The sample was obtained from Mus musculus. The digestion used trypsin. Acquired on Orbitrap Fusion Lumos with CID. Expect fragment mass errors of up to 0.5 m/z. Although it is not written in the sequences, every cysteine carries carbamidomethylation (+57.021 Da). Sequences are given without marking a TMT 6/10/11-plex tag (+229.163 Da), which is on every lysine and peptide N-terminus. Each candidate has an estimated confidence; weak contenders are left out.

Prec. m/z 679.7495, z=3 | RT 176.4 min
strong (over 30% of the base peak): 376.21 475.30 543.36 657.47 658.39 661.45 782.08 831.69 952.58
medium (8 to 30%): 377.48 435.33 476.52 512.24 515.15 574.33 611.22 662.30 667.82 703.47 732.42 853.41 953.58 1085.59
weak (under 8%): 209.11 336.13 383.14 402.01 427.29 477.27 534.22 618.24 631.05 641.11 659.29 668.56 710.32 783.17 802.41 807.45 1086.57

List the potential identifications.
TAGVVPVVPGEVEVVK
Reliability: 99%

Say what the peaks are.
543.36 (y(8)(2+)) | 952.58 (b(8)) | 831.69 (b(15)(2+)) | 782.08 (b(14)(2+)) | 475.30 (y(2)) | 376.21 (y(1)) | 657.47 (b(5)) | 953.58 (b(8) 13C) | 703.47 (y(4)) | 1085.59 (y(8)) | 574.33 (y(3)) | 732.42 (b(13)(2+)) | 853.41 (b(7)) | 667.82 (b(12)(2+)) | 477.27 (b(8)(2+)) | 534.22 (y(8)-H2O(2+)) | 802.41 (y(5)) | 1086.57 (y(8) 13C) | 618.24 (b(11)(2+)) | 427.29 (b(7)(2+))

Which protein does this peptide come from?
Mitogen-activated protein kinase 3 (Mapk3, Q63844), residues 18 to 33.

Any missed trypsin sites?
No, none.

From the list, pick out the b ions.
b5, b7, b8, b11, b12, b13, b14 and b15.

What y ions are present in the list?
y1, y2, y3, y4, y5 and y8.